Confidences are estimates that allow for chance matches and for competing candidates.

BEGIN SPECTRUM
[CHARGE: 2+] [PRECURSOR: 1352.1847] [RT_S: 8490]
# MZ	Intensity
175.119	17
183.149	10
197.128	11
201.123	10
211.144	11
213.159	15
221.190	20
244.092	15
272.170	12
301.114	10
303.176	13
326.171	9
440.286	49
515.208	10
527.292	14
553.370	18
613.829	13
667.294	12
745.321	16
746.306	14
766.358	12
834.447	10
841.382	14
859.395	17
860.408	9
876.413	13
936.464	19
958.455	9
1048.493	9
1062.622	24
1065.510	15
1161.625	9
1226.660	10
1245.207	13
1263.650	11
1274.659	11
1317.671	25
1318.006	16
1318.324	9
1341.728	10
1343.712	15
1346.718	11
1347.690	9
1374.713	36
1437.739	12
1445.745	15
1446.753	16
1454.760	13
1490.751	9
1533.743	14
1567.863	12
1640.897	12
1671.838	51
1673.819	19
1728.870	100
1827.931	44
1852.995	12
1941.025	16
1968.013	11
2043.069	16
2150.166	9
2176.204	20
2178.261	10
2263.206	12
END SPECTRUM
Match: NEGVDFTIVGPEAPLVEGIVDEFEK [probable]
Mods: none | Mass error: +8.2 ppm | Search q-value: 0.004 | Protein's organism: Aquifex aeolicus | Neutral mass: 2702.355 Da
Fragment ions: 667.294 -> y5; 766.358 -> y6; 936.464 -> y8; 1065.510 -> y9; 1374.713 -> y12; 1445.745 -> y13; 1671.838 -> y15; 1728.870 -> y16; 1827.931 -> y17; 1941.025 -> y18; 244.092 -> b2; 301.114 -> b3; 515.208 -> b5; 876.413 -> b8; 1048.493 -> y9-NH3; 745.321 -> b7-H2O; 746.306 -> b7-NH3; 859.395 -> b8-NH3; 958.455 -> b9-NH3; 183.149 -> internal PL-CO; 211.144 -> internal PL; 213.159 -> internal IV; 1446.753 -> y13 M+1

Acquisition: Organism of origin: Aquifex aeolicus. Experimental condition: strain: VF5; material: cells; medium: SME mineral medium with H2/CO2 and thiosulfate; time: late exponential phase; extract: soluble fraction. The protease here was trypsin. Acquired on Q Exactive with HCD.